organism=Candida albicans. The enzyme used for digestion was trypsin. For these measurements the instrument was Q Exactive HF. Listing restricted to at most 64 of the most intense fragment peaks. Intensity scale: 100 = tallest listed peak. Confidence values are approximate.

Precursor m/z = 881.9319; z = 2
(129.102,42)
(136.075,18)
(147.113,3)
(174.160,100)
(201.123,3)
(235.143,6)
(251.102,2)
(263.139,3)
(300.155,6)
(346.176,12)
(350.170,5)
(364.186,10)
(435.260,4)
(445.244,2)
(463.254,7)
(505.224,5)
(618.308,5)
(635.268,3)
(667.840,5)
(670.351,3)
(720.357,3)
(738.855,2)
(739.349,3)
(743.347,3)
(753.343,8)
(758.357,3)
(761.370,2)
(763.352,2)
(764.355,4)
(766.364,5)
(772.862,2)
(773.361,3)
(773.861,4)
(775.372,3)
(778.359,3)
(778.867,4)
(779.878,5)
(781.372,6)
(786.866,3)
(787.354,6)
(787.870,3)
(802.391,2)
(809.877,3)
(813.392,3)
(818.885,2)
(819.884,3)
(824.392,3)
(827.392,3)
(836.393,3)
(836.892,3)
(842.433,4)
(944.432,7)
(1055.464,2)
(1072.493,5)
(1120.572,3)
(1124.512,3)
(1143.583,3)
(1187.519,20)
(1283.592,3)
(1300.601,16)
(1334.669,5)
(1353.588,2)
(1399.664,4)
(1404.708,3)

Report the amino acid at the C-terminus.
Lysine, symbol K.

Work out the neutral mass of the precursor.
1761.849 Da, from (m/z − 1.00728) × 2.

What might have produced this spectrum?
* LSYVLNEYYLDQDK (0.99)

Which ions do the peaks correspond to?
y1 at 147.113 | y4 at 505.224 | y5 at 618.308 | y6 at 781.372 | y7 at 944.432 | y9 at 1187.519 | y10 at 1300.601 | y11 at 1399.664 | b2 at 201.123 | b3 at 364.186 | b4 at 463.254 | y1-H2O at 129.102 | y8-H2O at 1055.464 | y12-H2O(2+) at 772.862 | y12-NH3(2+) at 773.361 | b3-H2O at 346.176 | b4-H2O at 445.244 | b7-NH3 at 802.391 | a4 at 435.260 | int. SYV at 350.170 | immonium Y at 136.075 | y12-NH3(2+)+i at 773.861